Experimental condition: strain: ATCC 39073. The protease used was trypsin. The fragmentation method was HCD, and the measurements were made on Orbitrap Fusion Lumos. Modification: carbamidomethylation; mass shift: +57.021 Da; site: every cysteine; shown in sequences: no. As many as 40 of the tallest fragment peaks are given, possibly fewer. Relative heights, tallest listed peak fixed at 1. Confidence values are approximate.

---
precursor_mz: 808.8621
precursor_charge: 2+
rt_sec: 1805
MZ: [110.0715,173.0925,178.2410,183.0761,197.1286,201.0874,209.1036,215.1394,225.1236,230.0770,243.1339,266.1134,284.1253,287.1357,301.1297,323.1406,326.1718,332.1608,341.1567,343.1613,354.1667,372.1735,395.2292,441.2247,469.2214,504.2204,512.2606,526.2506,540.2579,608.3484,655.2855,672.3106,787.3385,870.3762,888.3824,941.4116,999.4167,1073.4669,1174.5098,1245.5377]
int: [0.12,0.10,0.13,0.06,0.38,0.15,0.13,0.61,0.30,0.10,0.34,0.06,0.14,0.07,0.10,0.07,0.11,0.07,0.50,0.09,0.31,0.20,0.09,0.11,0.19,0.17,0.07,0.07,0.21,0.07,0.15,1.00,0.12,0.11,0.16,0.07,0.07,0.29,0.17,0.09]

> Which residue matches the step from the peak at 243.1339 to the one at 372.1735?
Observed 129.0396, residue mass 129.0426, matched to glutamate (E).

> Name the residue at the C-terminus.
N (asparagine).

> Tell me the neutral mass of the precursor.
First m/z − 1.00728, then × 2: 1615.710 Da.

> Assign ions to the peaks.
- y6, 672.3106
- a2, 215.1394
- y3, 341.1567
- b2, 243.1339
- b3-H2O, 354.1667
- b2-H2O, 225.1236
- y10, 1073.4669
- internal-PAYHA, 540.2579
- b3, 372.1735
- internal-PAYH, 469.2214
- y11, 1174.5098
- y4, 504.2204
- y8, 888.3824
- internal-EA, 201.0874
- y6-NH3, 655.2855
- internal-DPA, 284.1253
- internal-HA, 209.1036
- Imm-H, 110.0715
- y7, 787.3385
- y8-H2O, 870.3762
- internal-AT, 173.0925
- internal-YH, 301.1297
- y12, 1245.5377
- internal-TGQ, 287.1357
- b5-H2O, 526.2506
- internal-PAY, 332.1608
- y9-NH3, 999.4167
- internal-EA-H2O, 183.0761

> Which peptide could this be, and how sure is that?
1) ELEATGQTDPAYHAN (secure, 99%)

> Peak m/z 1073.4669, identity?
m/z 1073.4669 is y10: the last 10 residues (GQTDPAYHAN), charge 1+.

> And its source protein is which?
Dihydropyrimidinase (Moth_1997, Q2RGZ6), residues 194 to 208 (other genes whose proteins hold it: 1).

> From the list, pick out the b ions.
b2 and b3.

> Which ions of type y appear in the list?
y3, y4, y6, y7, y8, y10, y11 and y12.